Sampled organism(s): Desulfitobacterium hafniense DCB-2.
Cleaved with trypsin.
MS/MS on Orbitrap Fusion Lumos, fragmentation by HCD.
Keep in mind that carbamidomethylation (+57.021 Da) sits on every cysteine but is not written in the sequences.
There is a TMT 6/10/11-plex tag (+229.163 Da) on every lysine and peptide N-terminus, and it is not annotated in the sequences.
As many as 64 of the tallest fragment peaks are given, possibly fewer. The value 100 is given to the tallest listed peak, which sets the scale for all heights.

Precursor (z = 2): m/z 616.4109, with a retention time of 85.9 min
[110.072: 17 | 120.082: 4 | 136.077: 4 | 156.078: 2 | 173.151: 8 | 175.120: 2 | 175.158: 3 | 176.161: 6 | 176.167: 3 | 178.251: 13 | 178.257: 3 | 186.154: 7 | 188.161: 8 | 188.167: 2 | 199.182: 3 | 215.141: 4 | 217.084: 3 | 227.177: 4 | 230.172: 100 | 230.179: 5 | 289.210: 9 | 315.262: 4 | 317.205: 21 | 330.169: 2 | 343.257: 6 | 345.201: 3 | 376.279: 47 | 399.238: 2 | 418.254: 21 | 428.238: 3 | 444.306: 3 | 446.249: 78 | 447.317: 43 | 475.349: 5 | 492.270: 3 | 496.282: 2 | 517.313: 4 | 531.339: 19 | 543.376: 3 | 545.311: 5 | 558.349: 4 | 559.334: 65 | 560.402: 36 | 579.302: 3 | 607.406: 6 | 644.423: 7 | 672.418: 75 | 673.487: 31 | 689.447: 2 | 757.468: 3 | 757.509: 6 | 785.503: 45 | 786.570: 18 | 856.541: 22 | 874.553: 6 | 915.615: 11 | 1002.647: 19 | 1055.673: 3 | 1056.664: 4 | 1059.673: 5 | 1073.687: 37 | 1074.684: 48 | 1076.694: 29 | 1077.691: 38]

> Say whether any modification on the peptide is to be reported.
No modification to report.

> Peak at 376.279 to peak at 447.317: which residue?
Spacing 71.038 -> alanine (A), residue mass 71.037.

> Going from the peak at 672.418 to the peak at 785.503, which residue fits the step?
Subtraction gives 113.085, which matches the residue mass of leucine or isoleucine (L/I) (113.084).

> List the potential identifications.
SEILLAK, 98%

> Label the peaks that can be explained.
- y1, 376.279
- y2, 447.317
- y3, 560.402
- y4, 673.487
- y5, 786.570
- y6, 915.615
- b1, 317.205
- b2, 446.249
- b3, 559.334
- b4, 672.418
- b5, 785.503
- b6, 856.541
- y3-NH3, 543.376
- b2-H2O, 428.238
- a1, 289.210
- a2, 418.254
- a3, 531.339
- a4, 644.423
- a5, 757.509
- precursor-H2O++, 607.406
- int(IL-CO), 199.182
- int(IL), 227.177
- whole tag, 230.172

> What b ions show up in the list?
b1, b2, b3, b4, b5 and b6.

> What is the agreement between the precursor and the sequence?
Theoretical m/z 616.4049; mass error +9.7 ppm.